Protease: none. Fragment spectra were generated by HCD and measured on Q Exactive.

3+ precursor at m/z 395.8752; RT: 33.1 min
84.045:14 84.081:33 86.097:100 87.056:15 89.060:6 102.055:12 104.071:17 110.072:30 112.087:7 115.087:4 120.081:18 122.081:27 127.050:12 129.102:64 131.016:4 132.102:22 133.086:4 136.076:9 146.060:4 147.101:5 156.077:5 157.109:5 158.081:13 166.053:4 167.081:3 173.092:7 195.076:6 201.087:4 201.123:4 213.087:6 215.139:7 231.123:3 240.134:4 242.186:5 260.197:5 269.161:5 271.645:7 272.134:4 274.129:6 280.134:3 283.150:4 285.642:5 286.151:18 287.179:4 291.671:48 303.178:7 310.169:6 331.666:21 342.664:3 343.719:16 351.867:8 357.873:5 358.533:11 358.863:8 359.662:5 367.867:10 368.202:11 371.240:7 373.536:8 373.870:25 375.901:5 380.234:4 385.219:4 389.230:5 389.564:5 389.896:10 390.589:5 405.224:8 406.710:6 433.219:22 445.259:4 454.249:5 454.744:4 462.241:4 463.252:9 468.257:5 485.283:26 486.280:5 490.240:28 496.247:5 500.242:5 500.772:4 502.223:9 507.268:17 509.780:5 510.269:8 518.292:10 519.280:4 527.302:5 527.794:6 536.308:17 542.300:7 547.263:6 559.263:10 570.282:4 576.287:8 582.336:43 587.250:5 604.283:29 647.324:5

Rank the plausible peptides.
REFGNPNRPV [near certain, 99%]

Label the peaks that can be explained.
| m/z | ion |
|---|---|
| 84.05 | immonium E-H2O |
| 87.06 | immonium N |
| 102.06 | immonium E |
| 112.09 | immonium R-NH3 |
| 120.08 | immonium F |
| 215.14 | y2 |
| 286.15 | b2 |
| 291.67 | y5(2+) |
| 368.20 | int(PNR) |
| 371.24 | y3 |
| 405.22 | a3 |
| 433.22 | b3 |
| 468.26 | y4-NH3 |
| 485.28 | y4 |
| 490.24 | b4 |
| 576.29 | a5 |
| 582.34 | y5 |
| 604.28 | b5 |

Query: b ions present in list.
b2, b3, b4 and b5.

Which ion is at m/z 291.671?
Peak m/z 291.671 -> y5(2+): the last 5 residues (PNRPV), charge 2+.

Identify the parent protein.
18S rRNA aminocarboxypropyltransferase (TSR3, Q9UJK0), residues 243 to 252.